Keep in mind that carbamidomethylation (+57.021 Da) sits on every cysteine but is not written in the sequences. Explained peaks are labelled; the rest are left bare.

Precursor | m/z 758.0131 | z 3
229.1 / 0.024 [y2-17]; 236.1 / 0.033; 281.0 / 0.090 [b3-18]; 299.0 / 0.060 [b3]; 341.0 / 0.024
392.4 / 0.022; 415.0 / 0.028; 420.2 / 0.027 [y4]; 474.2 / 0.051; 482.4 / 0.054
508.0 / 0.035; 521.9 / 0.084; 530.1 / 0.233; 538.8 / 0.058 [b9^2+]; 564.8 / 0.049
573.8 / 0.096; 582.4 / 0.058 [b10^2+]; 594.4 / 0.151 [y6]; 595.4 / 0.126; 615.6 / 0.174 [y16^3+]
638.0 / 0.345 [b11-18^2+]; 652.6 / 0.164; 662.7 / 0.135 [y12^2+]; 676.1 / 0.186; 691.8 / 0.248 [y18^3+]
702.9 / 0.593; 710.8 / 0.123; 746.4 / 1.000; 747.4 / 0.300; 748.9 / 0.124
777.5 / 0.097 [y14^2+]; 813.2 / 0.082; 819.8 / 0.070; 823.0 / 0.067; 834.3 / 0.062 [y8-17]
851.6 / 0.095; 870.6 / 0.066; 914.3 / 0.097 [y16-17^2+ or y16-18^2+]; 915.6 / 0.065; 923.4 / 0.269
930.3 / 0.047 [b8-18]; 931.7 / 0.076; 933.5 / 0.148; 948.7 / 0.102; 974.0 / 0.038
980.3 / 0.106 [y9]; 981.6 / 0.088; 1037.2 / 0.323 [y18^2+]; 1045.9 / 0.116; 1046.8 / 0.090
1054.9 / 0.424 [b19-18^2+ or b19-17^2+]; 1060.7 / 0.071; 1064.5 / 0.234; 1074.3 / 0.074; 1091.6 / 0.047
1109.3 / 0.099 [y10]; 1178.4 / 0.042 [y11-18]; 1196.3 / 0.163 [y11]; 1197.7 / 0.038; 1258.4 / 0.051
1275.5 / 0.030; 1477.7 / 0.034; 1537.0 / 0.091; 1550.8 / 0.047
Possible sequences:
1) QAVEM[Dioxidation]KNDKSEEEQSSSSVK (prob. 85%)
PTMs: dioxidation on M5; Error: +0.1 ppm; Matched intensity: 34%; Cleavages seen: 10 of 19; Species: Homo sapiens; Residues whose order the peaks leave open: Q1-A2, M5-K6, N7-D8, E12-Q14, S17-K20

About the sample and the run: The material is from Homo sapiens. Recorded for this sample: strain: MCF-7; material: cells; extract: immunoprecipitate, in-gel trypsin digest. The proteins underwent trypsin digestion. Fragment masses are of low resolution, good to about 0.5 m/z.